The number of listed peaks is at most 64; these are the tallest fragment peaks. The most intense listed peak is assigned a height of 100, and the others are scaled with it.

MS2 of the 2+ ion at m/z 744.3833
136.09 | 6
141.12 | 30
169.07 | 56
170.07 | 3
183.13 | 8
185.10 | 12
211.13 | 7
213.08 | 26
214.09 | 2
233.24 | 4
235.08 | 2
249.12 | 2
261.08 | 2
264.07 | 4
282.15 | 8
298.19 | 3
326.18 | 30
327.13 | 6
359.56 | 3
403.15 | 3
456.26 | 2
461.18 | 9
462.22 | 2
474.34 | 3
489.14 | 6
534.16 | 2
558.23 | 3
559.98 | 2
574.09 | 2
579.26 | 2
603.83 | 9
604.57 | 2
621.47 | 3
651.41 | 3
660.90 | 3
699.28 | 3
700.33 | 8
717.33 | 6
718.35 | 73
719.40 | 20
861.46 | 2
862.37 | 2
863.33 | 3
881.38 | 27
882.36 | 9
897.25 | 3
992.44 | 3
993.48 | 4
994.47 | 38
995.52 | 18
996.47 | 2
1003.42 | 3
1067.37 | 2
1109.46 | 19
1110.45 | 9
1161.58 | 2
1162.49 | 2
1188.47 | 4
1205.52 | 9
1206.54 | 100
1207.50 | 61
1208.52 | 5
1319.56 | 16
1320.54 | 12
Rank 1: APLPDLYPFGTMR[+10.0083]
Estimated confidence: very high
Runners-up: none close
Elemental formula: C63[13C]6H104N12[15N]4O18S | Calculated mass: 1486.7518 Da | Precursor mass error: +0.2 ppm | Bonds covered: 8 of 12 | Taxon: Homo sapiens | Measured neutral mass: 1486.752 Da
Explained peaks: 185.10 -> y1, 474.34 -> y4, 718.35 -> y6, 881.38 -> y7, 994.47 -> y8, 1109.46 -> y9, 1206.54 -> y10, 603.83 -> y10++, 1319.56 -> y11, 169.07 -> b2, 282.15 -> b3, 298.19 -> y2-H2O, 456.26 -> y4-H2O, 700.33 -> y6-H2O, 863.33 -> y7-H2O, 1188.47 -> y10-H2O, 264.07 -> b3-H2O, 141.12 -> a2, 136.09 -> immonium Y, 719.40 -> y6 13C, 882.36 -> y7 13C, 995.52 -> y8 13C, 1110.45 -> y9 13C, 1207.50 -> y10 13C, 1320.54 -> y11 13C

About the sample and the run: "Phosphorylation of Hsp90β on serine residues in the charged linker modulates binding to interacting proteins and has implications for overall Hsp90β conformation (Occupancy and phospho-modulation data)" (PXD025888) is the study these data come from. Organism of origin: Homo sapiens. Tandem mass spectra were obtained on Orbitrap Fusion. Fragment m/z values are accurate only to about 0.5.